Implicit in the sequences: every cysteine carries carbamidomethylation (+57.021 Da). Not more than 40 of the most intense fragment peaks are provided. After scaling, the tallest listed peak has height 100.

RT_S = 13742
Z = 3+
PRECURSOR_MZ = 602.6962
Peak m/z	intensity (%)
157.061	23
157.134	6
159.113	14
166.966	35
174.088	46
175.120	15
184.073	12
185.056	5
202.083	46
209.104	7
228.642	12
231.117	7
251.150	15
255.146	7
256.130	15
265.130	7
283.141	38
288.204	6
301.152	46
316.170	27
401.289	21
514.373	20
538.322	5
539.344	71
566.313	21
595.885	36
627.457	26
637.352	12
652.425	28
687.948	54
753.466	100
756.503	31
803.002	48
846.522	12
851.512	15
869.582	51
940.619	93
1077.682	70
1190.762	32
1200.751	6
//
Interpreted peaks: {"175.120": "y1 +R", "288.204": "y2 +I", "401.289": "y3 +L", "514.373": "y4 +L", "627.457": "y5 +L", "756.503": "y6 +E", "869.582": "y7 +L", "940.619": "y8 +A", "1077.682": "y9 +H", "539.344": "y9^2+", "1190.762": "y10 +L", "595.885": "y10^2+", "652.425": "y11^2+ +I", "687.948": "y12^2+ +A", "753.466": "y13^2+ +M", "803.002": "y14^2+ +V", "846.522": "y15^2+ +S", "202.083": "b2 +NS", "301.152": "b3 +V", "184.073": "b2-H2O", "185.056": "b2-NH3", "283.141": "b3-H2O", "174.088": "a2", "209.104": "internal HA", "231.117": "internal VM", "251.150": "internal LH", "316.170": "internal MAI"}
Candidate: NSVMAILHALELLLIR
Probability correct: 99%
Alternative assignments: -
Modifications: none
Elemental formula: C82H144N22O21S
Theoretical neutral mass: 1805.0597 Da
Cleavages seen: 15 of 15
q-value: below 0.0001
Protein match: N-fatty-acyl-amino acid synthase/hydrolase PM20D1 (Pm20d1, Q8C165)
Order not fixed by the main ion series: none

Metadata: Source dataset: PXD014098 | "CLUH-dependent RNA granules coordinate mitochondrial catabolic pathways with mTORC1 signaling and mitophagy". In terms of species, the sample is from Mus musculus. Sample conditions: material: primary hepatocytes; genotype: liver-specific Cluh knockout. Protease for the digest: trypsin. These are HCD spectra acquired on Q Exactive.